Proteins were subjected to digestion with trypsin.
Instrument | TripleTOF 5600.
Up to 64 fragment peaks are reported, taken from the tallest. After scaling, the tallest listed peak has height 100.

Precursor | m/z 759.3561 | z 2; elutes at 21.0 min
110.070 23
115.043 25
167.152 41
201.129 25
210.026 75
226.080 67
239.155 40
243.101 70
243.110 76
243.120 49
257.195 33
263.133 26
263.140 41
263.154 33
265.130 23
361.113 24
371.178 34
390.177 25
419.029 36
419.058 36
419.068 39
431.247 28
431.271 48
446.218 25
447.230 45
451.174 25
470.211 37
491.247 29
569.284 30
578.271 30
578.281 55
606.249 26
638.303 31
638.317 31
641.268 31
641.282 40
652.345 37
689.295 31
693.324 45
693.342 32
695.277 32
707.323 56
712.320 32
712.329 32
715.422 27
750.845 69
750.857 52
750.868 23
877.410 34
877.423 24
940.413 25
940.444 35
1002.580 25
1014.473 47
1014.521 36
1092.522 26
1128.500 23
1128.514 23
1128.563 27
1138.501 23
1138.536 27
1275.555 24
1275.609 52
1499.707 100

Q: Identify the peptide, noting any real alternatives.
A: NQFGGHAVESKTEN (prob. 0.99)

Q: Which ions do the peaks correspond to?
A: [(243.110, "b2"), (750.845, "parent-NH3(2+)"), (226.080, "b2-NH3"), (707.323, "y6"), (578.281, "y5"), (1275.609, "y12"), (1014.473, "y9"), (693.324, "b13(2+)"), (641.282, "b6"), (712.320, "b7"), (695.277, "b7-NH3"), (638.303, "y12(2+)"), (569.284, "b11-H2O(2+)"), (491.247, "y4"), (1138.536, "b11-NH3"), (940.413, "b9"), (390.177, "b3"), (877.423, "y8"), (110.070, "immonium H"), (1128.514, "y11")]